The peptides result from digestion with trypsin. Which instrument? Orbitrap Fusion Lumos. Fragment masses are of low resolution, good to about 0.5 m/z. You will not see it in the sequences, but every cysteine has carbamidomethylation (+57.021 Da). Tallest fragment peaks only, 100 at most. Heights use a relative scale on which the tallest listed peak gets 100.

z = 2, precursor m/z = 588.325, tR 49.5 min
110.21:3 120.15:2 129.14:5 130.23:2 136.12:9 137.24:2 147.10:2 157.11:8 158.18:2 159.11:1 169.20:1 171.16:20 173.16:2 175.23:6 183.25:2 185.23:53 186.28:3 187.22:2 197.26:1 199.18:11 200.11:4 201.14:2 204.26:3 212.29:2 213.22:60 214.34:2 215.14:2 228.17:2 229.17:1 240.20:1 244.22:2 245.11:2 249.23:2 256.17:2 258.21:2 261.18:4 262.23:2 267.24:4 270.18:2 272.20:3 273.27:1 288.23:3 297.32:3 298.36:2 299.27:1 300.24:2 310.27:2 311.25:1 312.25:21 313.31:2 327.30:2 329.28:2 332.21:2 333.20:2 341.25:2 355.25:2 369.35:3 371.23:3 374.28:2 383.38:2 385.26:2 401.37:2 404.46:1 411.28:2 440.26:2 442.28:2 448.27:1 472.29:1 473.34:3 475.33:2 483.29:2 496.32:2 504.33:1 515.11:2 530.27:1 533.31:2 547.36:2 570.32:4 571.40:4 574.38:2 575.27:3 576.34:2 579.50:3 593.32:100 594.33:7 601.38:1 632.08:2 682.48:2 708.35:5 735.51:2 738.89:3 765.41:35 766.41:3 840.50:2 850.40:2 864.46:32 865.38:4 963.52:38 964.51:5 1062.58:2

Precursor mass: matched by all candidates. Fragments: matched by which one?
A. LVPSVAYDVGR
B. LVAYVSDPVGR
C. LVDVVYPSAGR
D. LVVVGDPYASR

LVVVGDPYASR (D). Count the b and y ions that match: 6 for A, 5 for B, 5 for C and 15 for D.

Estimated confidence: 0.99
Fragment annotation:
* 175.23 = y1+
* 262.23 = y2+
* 333.20 = y3+
* 593.32 = y5+
* 297.32 = y5++
* 708.35 = y6+
* 765.41 = y7+
* 864.46 = y8+
* 963.52 = y9+
* 213.22 = b2+
* 312.25 = b3+
* 411.28 = b4+
* 157.11 = y1-H2O+
* 244.22 = y2-H2O+
* 575.27 = y5-H2O+
* 185.23 = a2+
* 136.12 = immonium Y
* 594.33 = y5+ iso1
* 766.41 = y7+ iso1
* 865.38 = y8+ iso1
* 964.51 = y9+ iso1